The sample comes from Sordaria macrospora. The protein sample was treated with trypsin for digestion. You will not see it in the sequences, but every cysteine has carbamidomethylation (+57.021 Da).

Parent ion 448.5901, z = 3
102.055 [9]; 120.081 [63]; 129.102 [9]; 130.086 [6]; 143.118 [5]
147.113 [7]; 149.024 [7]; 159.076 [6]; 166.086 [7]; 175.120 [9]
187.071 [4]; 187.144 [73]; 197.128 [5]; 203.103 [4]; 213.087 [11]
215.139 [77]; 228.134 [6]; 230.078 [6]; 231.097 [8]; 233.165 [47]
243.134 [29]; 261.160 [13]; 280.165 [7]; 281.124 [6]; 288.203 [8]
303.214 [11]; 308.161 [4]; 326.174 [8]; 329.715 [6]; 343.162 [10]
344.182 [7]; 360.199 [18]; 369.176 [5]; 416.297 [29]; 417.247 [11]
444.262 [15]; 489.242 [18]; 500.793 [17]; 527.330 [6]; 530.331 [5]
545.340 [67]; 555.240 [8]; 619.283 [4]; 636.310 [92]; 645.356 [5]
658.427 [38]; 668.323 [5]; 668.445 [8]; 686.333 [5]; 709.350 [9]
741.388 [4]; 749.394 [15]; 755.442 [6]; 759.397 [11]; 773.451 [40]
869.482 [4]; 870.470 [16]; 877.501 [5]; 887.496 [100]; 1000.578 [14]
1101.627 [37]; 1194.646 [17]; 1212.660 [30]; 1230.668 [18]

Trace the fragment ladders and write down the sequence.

For the precursor at m/z 448.5901 in charge state 3+, the neutral mass is 1342.748 Da.

y series read C-terminus first; origin at water plus a proton (19.018):
y1 147.113: +128.095 = K
y2 303.214: +156.101 = R
y3 416.297: +113.083 = L/I
y4 545.340: +129.043 = E
y5 658.427: +113.087 = L/I
y6 773.451: +115.024 = D
y7 887.496: +114.045 = N
y8 1000.578: +113.082 = L/I
y9 1101.627: +101.049 = T
y10 1230.668: +129.041 = E
Between the last y ion and the whole peptide (MH+): 113.09 = L/I

b series | from N-terminus | start H+ (1.007):
b2 243.134: +242.127 = a gap consistent with E + L/I, or K + N
b3 344.182: +101.048 = T
b 686.333: +342.151 = unidentified residues

The peptide matched here is IETLNDIEIRK; its mass is calculated as 1342.746 Da. The ladders do not distinguish L from I.

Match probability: 0.99
Assigned peaks: y7 887.50, a2 215.14, y4 545.34, y6 773.45, y5 658.43, y9 1101.63, y10-H2O 1212.66, y3 416.30, b2 243.13, y10 1230.67, y8²⁺ 500.79, y7-NH3 870.47, y8 1000.58, int ET-H2O 213.09, y2 303.21, int LND 343.16, immonium E 102.06, y1-H2O 129.10, b3-H2O 326.17, int ET 231.10, y1 147.11, b3 344.18, y4-H2O 527.33, y6-H2O 755.44, y5²⁺ 329.72, int ND 230.08, int LN 228.13, y1-NH3 130.09, b6 686.33, b6-H2O 668.32, int ET-CO 203.10, y7-H2O 869.48
Another precursor seems to contribute: FLFEGQR/2 at m/z 448.74, with y1 175.12, b2 261.16, y3 360.20, y4 489.24, y5 636.31, y6 749.39